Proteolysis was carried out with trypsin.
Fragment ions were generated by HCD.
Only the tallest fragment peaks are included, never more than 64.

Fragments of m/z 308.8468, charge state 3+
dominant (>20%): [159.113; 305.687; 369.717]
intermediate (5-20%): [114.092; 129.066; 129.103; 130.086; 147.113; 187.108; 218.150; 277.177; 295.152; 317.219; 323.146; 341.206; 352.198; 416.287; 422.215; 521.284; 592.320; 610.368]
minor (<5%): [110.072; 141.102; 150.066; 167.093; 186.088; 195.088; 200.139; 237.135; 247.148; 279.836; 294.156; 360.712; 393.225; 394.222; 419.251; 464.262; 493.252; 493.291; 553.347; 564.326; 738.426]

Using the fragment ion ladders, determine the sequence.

Neutral mass 923.519 Da (precursor m/z 308.8468, 3+).

y series | from C-terminus | start H2O + H+ (19.018):
y1 147.113: +128.095 = K
y2 218.150: +71.037 = A
y3 317.219: +99.069 = V
y4 416.287: +99.068 = V
y5 553.347: +137.060 = H
y6 610.368: +57.021 = G
y 738.426: +128.058 = maybe Q, or A + G; order not shown
End of the y ladder to MH+: 186.10 = maybe S + V; order not shown

Sequence with mass gaps: (186.10 Da)(128.058 Da)GHVVAK.

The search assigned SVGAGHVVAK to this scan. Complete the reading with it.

186.10 Da is SV, whose residues add up to 186.100.
128.058 Da is GA, whose residues add up to 128.059.
Its calculated mass is 923.519 Da, and the precursor gives 923.519.

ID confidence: very strong, 99%
Identified fragments:
- 110.072: Imm-H
- 129.066: internal GA
- 129.103: y1-H2O
- 130.086: y1-NH3
- 147.113: y1
- 159.113: y3++
- 167.093: internal GH-CO
- 186.088: internal GAG
- 187.108: b2
- 195.088: internal GH
- 200.139: y2-H2O
- 218.150: y2
- 237.135: internal HV
- 277.177: y5++
- 279.836: y9+++
- 294.156: internal GHV
- 305.687: y6++
- 317.219: y3
- 323.146: internal GAGH
- 341.206: y7++
- 369.717: y8++
- 393.225: internal GHVV
- 416.287: y4
- 419.251: y9++
- 553.347: y5
- 610.368: y6
- 738.426: y8